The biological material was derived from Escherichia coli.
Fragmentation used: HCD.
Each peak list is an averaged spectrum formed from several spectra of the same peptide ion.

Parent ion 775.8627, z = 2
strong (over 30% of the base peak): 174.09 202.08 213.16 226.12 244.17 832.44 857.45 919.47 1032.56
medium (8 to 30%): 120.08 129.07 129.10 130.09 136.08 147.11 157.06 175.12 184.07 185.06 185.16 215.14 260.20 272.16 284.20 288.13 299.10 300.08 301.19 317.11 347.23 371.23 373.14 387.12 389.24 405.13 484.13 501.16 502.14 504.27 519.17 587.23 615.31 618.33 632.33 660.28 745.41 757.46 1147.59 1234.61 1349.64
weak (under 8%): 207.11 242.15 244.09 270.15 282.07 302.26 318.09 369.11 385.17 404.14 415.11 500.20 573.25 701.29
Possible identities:
1. NSDSDLSSIQDEIK, secure
Modified residues: none; Elemental formula: C62H103N17O29; Calculated monoisotopic mass: 1549.7108 Da; Explained intensity: 55%; Backbone bonds with an ion: 11 of 13; Order not fixed by the main ion series: N1-S2, I9-Q10
Fragment matches: {"919.47": "y_8", "202.08": "b_2", "832.44": "y_7", "174.09": "a_2", "1032.56": "y_9", "147.11": "y_1", "1234.61": "y_11", "504.27": "y_4", "1349.64": "y_12", "129.10": "y_1-H2O", "1147.59": "y_10", "745.41": "y_6", "300.08": "b_3-NH3", "387.12": "b_4-NH3", "260.20": "y_2", "185.06": "b_2-NH3", "317.11": "b_3", "519.17": "b_5", "130.09": "y_1-NH3", "184.07": "b_2-H2O", "501.16": "b_5-H2O", "502.14": "b_5-NH3", "299.10": "b_3-H2O", "405.13": "internal-SDSD", "371.23": "y_3-H2O", "389.24": "y_3", "373.14": "internal-QDE", "244.09": "internal-QD", "404.14": "b_4", "318.09": "internal-DSD", "242.15": "internal-IQ"}